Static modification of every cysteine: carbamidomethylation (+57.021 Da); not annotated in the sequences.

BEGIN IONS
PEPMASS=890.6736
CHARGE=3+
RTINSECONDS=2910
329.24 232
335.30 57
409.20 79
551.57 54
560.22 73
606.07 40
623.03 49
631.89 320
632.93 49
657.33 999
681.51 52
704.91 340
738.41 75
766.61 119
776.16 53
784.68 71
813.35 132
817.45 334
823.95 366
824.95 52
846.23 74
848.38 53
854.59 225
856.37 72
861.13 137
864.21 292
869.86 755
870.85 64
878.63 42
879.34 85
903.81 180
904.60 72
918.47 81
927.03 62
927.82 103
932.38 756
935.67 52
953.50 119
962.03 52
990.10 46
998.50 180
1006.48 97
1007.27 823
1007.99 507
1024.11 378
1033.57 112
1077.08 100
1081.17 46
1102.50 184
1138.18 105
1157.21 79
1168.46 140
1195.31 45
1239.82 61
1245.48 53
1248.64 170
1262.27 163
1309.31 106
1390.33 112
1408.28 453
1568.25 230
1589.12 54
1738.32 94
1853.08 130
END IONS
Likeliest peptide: N[Deamidated]GGQCSCVCGGGNVCGIDCPPQCR
Conf.: 95%
Chemical formula: C99H160N36O39S6
Calculated mass: 2668.9968 Da
Precursor error: +0.8 ppm
Intensity explained: 82%
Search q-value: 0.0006
Source protein: Spider silk-constituting element SpiCE-NMa2A5 (SpiCE-NMa2A5, A0A8X6USZ9)
Measured neutral mass: 2668.999 Da
Residues the ladder does not order: N1-Q4, P21-Q22
Assignments: [(657.33, "y5"), (1007.27, "b19^2"), (932.38, "y7"), (869.86, "b17^2"), (1408.28, "b14"), (1024.11, "b9"), (823.95, "y15^2"), (704.91, "b14^2"), (817.45, "y6"), (631.89, "y10^2"), (864.21, "b8"), (329.24, "y5^2"), (1568.25, "b15"), (1102.50, "y9"), (998.50, "b19-H2O^2"), (903.81, "y16^2"), (1248.64, "b23^2"), (1262.27, "y10"), (1168.46, "b22^2"), (813.35, "b16^2"), (766.61, "y13^2"), (953.50, "y17^2"), (1390.33, "b14-H2O"), (1033.57, "y18^2"), (1309.31, "b13"), (1138.18, "b11"), (927.82, "b18^2"), (1077.08, "y19^2"), (1738.32, "b17"), (918.47, "b18-H2O^2"), (1157.21, "y20^2"), (409.20, "y6^2"), (738.41, "y12^2"), (846.23, "b8-H2O"), (560.22, "y4"), (784.68, "b15^2"), (335.30, "y2"), (551.57, "y9^2"), (1245.48, "y10-NH3"), (681.51, "y11^2"), (1081.17, "b10"), (1195.31, "b12")]

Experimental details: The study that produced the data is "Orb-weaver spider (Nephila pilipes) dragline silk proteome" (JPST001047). Species sampled: Nephila pilipes. Conditions of this sample: material: dragline silk. Peptides were produced with trypsin as the protease. The experiment used LTQ Orbitrap as its mass spectrometer. Fragment masses are of low resolution, good to about 0.5 m/z.